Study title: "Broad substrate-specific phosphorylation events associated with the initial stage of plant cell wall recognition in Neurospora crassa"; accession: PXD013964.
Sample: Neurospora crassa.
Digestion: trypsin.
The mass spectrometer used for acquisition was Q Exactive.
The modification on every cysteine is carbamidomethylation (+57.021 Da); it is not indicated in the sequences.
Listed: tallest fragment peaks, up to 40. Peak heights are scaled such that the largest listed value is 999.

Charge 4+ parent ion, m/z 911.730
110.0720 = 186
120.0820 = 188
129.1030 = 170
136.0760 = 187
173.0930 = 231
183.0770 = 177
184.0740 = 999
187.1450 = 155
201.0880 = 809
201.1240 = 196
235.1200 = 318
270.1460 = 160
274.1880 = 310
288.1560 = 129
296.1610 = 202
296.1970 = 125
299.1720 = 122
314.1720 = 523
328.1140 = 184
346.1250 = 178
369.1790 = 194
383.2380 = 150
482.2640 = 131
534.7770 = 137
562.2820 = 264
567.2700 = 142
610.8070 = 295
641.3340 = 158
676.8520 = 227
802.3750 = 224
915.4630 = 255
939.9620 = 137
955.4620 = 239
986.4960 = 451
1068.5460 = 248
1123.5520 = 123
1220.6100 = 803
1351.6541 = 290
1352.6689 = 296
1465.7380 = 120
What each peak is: 802.38 (y6), 915.46 (y7), 986.50 (y8), 1123.55 (y9), 562.28 (y9++), 1220.61 (y10), 610.81 (y10++), 1351.65 (y11), 201.09 (b2), 314.17 (b3), 183.08 (b2-H2O), 296.16 (b3-H2O), 173.09 (a2), 201.12 (internal LS), 235.12 (internal PH), 270.15 (internal SVT-H2O), 288.16 (internal SVT), 299.17 (internal NAI), 110.07 (immonium H), 120.08 (immonium F), 136.08 (immonium Y), 1352.67 (y11 isotope)
Peptide: EALLSVTIPERPGAFAELVNAIMPHAITEFSYR via the M+1 peak
Est. probability: 65%
Lower-ranked matches: EALLSVTIPERPGAFAELVN(+0.98)AIMPHAITEFSYR - 20%